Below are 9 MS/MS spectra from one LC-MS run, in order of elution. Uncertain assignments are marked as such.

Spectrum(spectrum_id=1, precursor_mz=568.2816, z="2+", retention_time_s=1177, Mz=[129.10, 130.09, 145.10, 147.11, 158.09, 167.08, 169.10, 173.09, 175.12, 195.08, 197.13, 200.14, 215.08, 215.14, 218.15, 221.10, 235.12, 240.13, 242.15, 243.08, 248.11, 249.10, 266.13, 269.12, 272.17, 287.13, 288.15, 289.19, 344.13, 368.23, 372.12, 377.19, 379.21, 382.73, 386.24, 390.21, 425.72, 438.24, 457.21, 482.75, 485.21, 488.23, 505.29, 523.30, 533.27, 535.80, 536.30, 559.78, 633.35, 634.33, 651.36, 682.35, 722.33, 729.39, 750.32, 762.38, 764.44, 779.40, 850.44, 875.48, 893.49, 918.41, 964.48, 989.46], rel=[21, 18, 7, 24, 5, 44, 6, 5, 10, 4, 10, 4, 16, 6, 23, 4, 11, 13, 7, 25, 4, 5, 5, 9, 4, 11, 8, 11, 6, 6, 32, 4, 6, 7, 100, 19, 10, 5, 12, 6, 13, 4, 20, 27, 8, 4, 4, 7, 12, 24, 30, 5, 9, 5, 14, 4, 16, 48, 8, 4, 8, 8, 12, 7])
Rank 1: EME[Dehydrated]IQHPAAK
Match confidence: about even, 45%
Lower-ranked matches: E[Dehydrated]MEIQHPAAK, about even, 40%
Labelled peaks (first sequence): 386.24 y4, 372.12 b3, 651.36 y6, 523.30 y5, 243.08 b2-H2O, 147.11 y1, 634.33 y6-NH3, 218.15 y2, 129.10 y1-H2O, 130.09 y1-NH3, 764.44 y7, 750.32 b6, 240.13 int PAA, 485.21 b4, 457.21 a4, 289.19 y3, 235.12 int HP, 722.33 a6, 918.41 b8, 382.73 y7²⁺, 989.46 b9, 242.15 int IQ, 169.10 int PA, 368.23 y4-H2O, 379.21 int IQH, 344.13 a3, 438.24 y8²⁺, 266.13 int QH, 200.14 y2-H2O, 875.48 y8, 377.19 int HPAA

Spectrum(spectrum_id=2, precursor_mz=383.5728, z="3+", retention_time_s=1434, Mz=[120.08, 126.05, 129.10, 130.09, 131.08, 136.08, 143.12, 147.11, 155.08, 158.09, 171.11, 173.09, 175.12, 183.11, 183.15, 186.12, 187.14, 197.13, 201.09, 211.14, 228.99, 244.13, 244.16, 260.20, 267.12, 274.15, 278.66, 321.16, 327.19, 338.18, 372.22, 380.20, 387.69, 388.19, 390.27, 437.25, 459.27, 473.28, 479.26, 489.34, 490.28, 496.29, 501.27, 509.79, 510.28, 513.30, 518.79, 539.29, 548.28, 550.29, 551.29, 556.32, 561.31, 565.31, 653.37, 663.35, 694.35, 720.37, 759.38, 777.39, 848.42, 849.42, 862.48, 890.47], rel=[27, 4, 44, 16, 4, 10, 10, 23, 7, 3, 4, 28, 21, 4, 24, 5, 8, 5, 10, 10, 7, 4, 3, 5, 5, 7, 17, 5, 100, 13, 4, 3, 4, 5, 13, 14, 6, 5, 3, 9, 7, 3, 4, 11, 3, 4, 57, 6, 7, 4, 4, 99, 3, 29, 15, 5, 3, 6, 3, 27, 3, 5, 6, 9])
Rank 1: KDVVAFVTK[Methyl]K
Match confidence: about even, 40%
Labelled peaks: 129.10 y1-H2O, 120.08 Imm-F, 147.11 y1, 130.09 y1-NH3, 390.27 y3, 489.34 y4, 513.30 b5, 244.13 b2

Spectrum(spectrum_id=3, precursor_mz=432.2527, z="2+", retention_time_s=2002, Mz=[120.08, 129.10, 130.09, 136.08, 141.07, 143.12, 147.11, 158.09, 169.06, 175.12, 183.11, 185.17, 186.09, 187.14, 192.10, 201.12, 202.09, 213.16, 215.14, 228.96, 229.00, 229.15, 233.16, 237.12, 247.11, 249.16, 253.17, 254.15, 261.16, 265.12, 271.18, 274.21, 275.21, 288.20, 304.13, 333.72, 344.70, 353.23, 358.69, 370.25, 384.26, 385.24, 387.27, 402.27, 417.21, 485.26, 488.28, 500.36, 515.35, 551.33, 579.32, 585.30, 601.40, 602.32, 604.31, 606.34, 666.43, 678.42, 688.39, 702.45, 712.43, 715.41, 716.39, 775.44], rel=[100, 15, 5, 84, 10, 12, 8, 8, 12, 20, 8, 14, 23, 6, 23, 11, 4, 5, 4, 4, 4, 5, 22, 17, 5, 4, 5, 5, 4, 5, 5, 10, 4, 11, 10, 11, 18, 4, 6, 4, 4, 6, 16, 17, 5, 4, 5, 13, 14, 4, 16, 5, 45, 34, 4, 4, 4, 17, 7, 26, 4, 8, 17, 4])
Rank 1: ANYLQK[Methyl]I
Match confidence: highly likely, 85%
Labelled peaks: 136.08 Imm-Y, 186.09 b2, 678.42 y5, 402.27 y3, 515.35 y4, 169.06 b2-NH3, 274.21 y2, 158.09 a2, 385.24 y3-NH3, 384.26 y3-H2O, 775.44 y6-NH3

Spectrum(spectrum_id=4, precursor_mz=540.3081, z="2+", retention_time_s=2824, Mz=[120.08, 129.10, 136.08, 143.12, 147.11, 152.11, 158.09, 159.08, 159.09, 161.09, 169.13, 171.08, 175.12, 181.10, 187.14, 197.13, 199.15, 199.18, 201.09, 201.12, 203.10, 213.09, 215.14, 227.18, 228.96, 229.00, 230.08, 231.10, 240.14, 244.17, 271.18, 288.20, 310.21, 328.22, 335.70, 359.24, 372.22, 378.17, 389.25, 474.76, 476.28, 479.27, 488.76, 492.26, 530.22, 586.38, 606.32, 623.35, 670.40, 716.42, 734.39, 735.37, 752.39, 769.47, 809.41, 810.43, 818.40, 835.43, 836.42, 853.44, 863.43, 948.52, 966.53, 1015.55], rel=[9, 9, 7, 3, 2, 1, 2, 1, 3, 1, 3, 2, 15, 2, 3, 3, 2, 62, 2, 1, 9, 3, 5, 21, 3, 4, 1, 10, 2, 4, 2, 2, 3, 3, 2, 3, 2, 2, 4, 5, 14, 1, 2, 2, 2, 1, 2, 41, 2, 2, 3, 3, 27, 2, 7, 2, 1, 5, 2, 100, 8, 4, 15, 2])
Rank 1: none found

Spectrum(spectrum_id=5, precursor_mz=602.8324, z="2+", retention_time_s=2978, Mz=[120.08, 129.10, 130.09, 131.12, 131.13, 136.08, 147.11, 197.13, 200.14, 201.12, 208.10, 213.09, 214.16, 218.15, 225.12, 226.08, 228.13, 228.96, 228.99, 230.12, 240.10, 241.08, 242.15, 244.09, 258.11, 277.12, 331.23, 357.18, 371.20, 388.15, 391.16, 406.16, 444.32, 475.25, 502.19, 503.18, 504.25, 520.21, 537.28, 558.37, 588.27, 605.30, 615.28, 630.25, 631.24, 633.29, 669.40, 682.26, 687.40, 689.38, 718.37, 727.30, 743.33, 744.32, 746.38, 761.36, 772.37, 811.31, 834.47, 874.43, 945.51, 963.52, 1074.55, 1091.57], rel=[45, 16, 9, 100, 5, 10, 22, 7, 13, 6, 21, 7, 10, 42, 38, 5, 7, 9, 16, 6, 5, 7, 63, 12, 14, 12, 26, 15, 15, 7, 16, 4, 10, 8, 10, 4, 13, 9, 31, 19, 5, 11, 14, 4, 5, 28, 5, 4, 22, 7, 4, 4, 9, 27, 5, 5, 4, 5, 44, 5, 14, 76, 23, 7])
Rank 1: no peptide assigned

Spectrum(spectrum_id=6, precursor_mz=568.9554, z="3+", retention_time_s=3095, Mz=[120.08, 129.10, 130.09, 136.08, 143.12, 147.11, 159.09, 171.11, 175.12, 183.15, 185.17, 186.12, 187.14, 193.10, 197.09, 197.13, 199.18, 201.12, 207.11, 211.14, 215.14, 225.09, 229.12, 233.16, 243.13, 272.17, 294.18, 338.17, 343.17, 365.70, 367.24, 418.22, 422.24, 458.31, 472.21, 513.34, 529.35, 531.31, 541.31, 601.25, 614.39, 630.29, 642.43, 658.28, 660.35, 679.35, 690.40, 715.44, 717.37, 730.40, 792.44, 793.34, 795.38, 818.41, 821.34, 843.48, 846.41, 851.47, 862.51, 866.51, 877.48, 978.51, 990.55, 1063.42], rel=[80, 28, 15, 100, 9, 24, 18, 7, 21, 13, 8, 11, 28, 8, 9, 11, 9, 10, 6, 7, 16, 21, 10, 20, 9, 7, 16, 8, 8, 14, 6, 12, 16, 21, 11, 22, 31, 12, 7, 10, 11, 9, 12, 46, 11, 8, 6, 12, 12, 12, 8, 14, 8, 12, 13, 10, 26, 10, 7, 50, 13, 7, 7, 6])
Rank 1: RADEEGYP[Oxidation]EIAGLLR
Match confidence: more likely than not, 75%
Labelled peaks: 136.08 Imm-Y, 866.51 y8-H2O, 658.28 b6, 529.35 y5, 458.31 y4, 175.12 y1, 821.34 b7, 642.43 y6, 472.21 b4, 601.25 b5, 630.29 a6, 343.17 b3, 1063.42 b9

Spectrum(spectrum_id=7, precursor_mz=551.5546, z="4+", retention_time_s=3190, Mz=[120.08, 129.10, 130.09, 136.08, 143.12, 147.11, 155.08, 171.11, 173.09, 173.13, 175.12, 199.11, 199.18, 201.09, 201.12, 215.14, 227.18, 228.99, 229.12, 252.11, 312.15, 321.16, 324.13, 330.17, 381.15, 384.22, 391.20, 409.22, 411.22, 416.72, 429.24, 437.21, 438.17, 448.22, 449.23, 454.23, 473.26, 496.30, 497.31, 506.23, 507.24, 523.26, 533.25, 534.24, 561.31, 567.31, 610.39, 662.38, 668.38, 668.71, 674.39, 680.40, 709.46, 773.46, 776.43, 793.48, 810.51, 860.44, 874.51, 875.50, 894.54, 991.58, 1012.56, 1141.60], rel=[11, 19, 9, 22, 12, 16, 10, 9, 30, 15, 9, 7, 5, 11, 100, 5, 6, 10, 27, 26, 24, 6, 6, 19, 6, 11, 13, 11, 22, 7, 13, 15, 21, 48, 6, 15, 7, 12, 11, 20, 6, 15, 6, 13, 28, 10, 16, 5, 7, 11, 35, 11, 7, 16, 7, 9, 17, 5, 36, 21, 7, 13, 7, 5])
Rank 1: AEDLLYK[Methyl]EVHPTIIISGYK
Match confidence: less likely, 20%
Lower-ranked matches: AED[Methyl]LLYKEVHPTIIISGYK, less likely, 10%; AEDLLYKE[Methyl]VHPTIIISGYK, less likely, 5%
Labelled peaks (first sequence): 173.09 a2, 136.08 Imm-Y, 875.50 b15²⁺, 129.10 y1-H2O, 147.11 y1, 454.23 y4, 991.58 y9, 496.30 y9²⁺, 201.09 b2, 680.40 y6, 567.31 y5, 130.09 y1-NH3, 793.48 y7, 668.38 y17³⁺, 894.54 y8, 662.38 y6-H2O

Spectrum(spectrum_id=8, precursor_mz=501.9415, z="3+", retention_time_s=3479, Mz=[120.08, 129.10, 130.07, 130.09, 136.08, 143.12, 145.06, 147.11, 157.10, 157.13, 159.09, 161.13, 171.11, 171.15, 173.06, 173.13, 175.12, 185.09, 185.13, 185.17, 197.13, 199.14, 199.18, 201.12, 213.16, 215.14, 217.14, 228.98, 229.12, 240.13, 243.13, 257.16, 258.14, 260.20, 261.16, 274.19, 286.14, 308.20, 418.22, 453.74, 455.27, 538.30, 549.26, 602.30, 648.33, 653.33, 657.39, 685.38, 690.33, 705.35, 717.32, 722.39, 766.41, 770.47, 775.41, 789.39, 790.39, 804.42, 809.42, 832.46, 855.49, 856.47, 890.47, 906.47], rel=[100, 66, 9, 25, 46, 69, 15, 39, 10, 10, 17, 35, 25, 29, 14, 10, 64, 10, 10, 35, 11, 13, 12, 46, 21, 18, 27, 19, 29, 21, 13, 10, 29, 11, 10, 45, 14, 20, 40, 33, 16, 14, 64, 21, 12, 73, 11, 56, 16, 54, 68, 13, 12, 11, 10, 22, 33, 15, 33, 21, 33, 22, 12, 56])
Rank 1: MRVGLAGLGVMGWR selected as M+1
Match confidence: highly likely, 90%
Labelled peaks: 549.26 y4, 175.12 y1, 685.38 b7, 705.35 y6, 418.22 y3, 855.49 b9, 159.09 Imm-W, 648.33 y5, 657.39 a7

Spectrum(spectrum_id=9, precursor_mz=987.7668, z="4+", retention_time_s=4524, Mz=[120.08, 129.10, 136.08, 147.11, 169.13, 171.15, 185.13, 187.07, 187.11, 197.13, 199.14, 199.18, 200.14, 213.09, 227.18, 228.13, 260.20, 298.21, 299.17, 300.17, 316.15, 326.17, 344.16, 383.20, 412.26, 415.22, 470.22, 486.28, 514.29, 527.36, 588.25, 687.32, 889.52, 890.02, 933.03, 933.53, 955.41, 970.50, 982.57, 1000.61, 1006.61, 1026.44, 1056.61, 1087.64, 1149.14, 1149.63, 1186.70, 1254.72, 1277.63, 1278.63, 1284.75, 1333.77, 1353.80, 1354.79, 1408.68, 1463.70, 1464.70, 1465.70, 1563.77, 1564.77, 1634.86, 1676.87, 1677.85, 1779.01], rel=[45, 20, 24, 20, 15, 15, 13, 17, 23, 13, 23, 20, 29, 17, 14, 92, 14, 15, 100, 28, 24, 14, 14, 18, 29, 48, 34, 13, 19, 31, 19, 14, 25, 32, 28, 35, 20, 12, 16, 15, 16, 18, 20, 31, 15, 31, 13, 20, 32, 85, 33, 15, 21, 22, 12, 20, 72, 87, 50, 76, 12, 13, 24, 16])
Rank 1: VAIDVPSGIDPDTGEALGEFVSPDLVVTFHDVKPGLLK selected as M+1
Match confidence: highly likely, 90%
Labelled peaks: 120.08 Imm-F, 933.53 y17²⁺+i, 890.02 y16²⁺+i, 1149.63 y21²⁺+i, 527.36 y5, 933.03 y17²⁺, 889.52 y16²⁺, 1353.80 y12, 1254.72 y11, 129.10 y1-H2O, 147.11 y1, 1006.61 y9, 982.57 y18²⁺, 1149.14 y21²⁺, 260.20 y2, 1676.87 y32²⁺

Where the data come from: Recorded for this sample: organism: Metallosphaera javensis; material: whole cells; treatment: none (host monoculture). Enzyme: trypsin. The fragmentation method was HCD, and the measurements were made on Orbitrap Exploris 480.